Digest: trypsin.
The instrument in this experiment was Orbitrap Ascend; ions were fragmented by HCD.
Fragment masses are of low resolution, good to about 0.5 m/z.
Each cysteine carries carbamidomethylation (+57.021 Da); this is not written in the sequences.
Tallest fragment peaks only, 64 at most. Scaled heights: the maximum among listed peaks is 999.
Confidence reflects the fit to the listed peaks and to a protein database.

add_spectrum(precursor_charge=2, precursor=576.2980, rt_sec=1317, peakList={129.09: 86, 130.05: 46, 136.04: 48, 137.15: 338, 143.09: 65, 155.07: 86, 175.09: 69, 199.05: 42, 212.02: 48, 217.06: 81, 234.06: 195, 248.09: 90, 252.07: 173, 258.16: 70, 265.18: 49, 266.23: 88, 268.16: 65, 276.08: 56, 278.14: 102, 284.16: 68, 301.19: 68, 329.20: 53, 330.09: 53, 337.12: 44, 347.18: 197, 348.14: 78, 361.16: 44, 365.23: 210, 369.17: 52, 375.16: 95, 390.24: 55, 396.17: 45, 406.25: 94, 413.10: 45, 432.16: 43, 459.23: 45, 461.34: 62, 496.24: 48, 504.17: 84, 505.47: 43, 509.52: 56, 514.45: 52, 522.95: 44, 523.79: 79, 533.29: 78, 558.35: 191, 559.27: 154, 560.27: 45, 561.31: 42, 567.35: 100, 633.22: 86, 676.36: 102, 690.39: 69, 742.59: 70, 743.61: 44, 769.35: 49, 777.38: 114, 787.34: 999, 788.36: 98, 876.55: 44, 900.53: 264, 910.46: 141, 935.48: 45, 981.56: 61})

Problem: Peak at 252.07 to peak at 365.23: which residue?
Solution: The residue mass of leucine or isoleucine (L/I) is 113.08, which matches the gap of 113.16.

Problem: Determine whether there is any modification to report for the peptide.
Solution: Yes. Mods: a heavy SILAC label on K2 and a heavy SILAC label on K9.

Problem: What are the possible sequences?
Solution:
* DK(+8.01)LPNYEEK(+8.01) (confidence 99%)

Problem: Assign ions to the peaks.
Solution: imm. Y at 136.04; y1-H2O+ at 137.15; y1+ at 155.07; b2-H2O+ at 234.06; b2+ at 252.07; y2-H2O+ at 266.23; y2+ at 284.16; b3-H2O+ at 347.18; b3+ at 365.23; y3-NH3+ at 396.17; y3+ at 413.10; b5-H2O+ at 558.35; parent-H2O++ at 567.35; y5+ at 690.39; y6-H2O+ at 769.35; y6+ at 787.34; y6+ isotope at 788.36; y7+ at 900.53

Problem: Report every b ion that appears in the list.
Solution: b2 and b3.

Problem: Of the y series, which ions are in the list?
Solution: y1, y2, y3, y5, y6 and y7.

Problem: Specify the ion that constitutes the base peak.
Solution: The signal at m/z 787.34 is annotated y6+: the last 6 residues (PNYEEK), charge 1+.